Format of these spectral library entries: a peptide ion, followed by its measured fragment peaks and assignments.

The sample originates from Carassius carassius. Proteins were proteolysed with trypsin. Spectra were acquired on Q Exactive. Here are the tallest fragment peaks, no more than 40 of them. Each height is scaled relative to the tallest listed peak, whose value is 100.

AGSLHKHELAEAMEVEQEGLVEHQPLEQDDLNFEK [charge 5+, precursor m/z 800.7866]
```
199.1803, 8%
227.1751, 7%
240.0971, 7%
537.2659, 6% y4+
650.3478, 10% y5+
664.3395, 11%
765.3713, 8% y6+
778.4030, 7%
793.3912, 8% b15-H2O++
865.4427, 8%
867.9149, 8%
880.4058, 11% y7+
967.4908, 14%
1008.4591, 10% y8+
1071.5260, 7% b20-H2O++
1114.5634, 9%
1137.5024, 14% y9+
1173.5931, 9% b11+
1216.5940, 13%
1244.6376, 31% b12+
1286.6034, 6%
1347.6454, 12% y11+
1355.6377, 6%
1373.6379, 20%
1375.6764, 30% b13+
1476.7159, 5% a14+
1504.7162, 100% b14+
1599.8015, 16%
1603.7848, 52% b15+
1714.8383, 6%
1732.8401, 28% b16+
1840.8638, 15% y15+
1860.8860, 14% b17+
2010.9668, 41% y17+
2046.9558, 14% b19+
2122.9897, 6% y18-NH3+
2140.0117, 11% y18+
2160.0532, 6% b20+
2251.0527, 13% y19-NH3+
4253.9443, 14%
```
Assignment confidence: 99%

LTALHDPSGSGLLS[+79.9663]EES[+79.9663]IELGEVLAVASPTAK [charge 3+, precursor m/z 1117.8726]
```
268.1667, 4% b3-H2O+
416.2505, 44% y4+
503.2816, 40% y5+
510.2191, 6%
536.3192, 7% b5+
574.3201, 43% y6+
650.3864, 4%
651.3447, 23% b6+
673.3892, 38% y7+
744.4240, 59% y8+
857.5071, 54% y9+
872.9398, 4%
886.9462, 3%
942.4595, 4%
950.9634, 4%
956.5829, 17% y10+
990.9315, 6%
1007.5031, 9%
1036.5172, 15% b11+
1085.6366, 13% y11+
1086.6050, 5%
1136.5702, 4%
1142.6394, 100% y12+
1149.5907, 38% b12+
1150.0363, 14% y21-NH3++
1199.0488, 8% b23-H3PO4++
1207.1193, 5%
1243.1497, 8%
1255.7338, 39% y13+
1262.6731, 27% b13+
1384.7756, 18% y14+
1386.7906, 4%
1589.7731, 8% b16-H3PO4+
1658.8085, 35%
1771.8815, 24%
1841.8550, 6%
1900.9191, 46%
1998.9084, 24% b19-H3PO4+
2200.0774, 20%
2620.7495, 5%
```
Assignment confidence: 99%